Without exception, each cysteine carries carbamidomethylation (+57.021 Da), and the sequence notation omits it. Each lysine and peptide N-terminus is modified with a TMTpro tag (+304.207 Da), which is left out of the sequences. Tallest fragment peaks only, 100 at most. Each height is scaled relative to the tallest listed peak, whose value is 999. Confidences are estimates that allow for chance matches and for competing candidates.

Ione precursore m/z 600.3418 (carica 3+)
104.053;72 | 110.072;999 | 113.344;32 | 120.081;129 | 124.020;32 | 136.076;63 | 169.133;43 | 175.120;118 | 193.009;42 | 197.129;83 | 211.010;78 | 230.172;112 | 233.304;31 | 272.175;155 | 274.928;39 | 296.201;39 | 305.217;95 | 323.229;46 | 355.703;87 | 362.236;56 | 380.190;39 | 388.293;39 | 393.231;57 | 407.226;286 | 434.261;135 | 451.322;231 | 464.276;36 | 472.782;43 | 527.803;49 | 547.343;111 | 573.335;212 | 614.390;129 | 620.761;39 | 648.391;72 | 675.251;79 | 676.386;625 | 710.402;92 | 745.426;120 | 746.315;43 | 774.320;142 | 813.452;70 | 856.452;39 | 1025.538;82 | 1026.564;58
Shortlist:
- ELEHLQMYK - high, 99%
Modified residues: only the fixed ones
Calculated monoisotopic mass: 1797.9944 Da
Bond coverage: 7 of 8
Protein: Rab11 family-interacting protein 4 (Rab11fip4, Q8BQP8)
Peak assignments:
104.053  imm(M)
110.072  imm(H)
136.076  imm(Y)
305.217  cleaved tag
407.226  b4(2+)
434.261  b1
451.322  y1
527.803  b6(2+)
547.343  b2
614.390  y2
648.391  a3
676.386  b3
745.426  y3
813.452  b4
856.452  y4-NH3

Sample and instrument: Origin (species): Mus musculus. Conditions of this sample: material: medial prefrontal cortex. Digestion enzyme: trypsin. Mass spectrometer used: Orbitrap Fusion Lumos.